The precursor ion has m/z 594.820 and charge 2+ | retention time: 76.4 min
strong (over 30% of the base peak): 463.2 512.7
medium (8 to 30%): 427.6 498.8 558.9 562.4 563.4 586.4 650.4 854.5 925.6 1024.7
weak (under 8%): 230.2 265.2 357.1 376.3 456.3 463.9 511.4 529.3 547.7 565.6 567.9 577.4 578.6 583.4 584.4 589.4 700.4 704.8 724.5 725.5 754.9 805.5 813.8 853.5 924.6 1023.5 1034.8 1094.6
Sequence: [TMT6plex]-ILHMEAVM[Oxidation]
Match confidence: 0.90
Modifications: a TMT 6/10/11-plex tag on the N-terminus and oxidation on M8; Elemental formula: C49[13C]4H90N11[15N]O14S2; Monoisotopic mass: 1187.6245 Da; Share of listed intensity explained: 49%; Bonds covered: 5 of 7; Protein: Integrator complex subunit 1 (INTS1, Q8N201); Protein positions: 2183-2190; Species: Homo sapiens; Observed mass: 1187.625 Da; Stretches of unproven order: I1-L2, H3-M4
Ions assigned: 265.2 y2, 456.3 b2, 724.5 b4, 853.5 b5, 427.6 b5^2, 924.6 b6, 463.2 b6^2, 1023.5 b7, 512.7 b7^2, 565.6 a3

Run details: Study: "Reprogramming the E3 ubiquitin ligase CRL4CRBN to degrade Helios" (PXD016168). The analysed material came from Homo sapiens. Sample conditions: run type: fraction series; strain: Jurkat; material: cells; health: T-cell acute lymphoblastic leukemia cell line; time: 4 hours; tmt channels: vehicle (DMSO) x3, ALV1 1 µM, ALV2 1 µM; fraction: 17. The proteins had been digested by trypsin. Setup: Orbitrap Fusion Lumos, CID. Fragment tolerance: 0.5 m/z.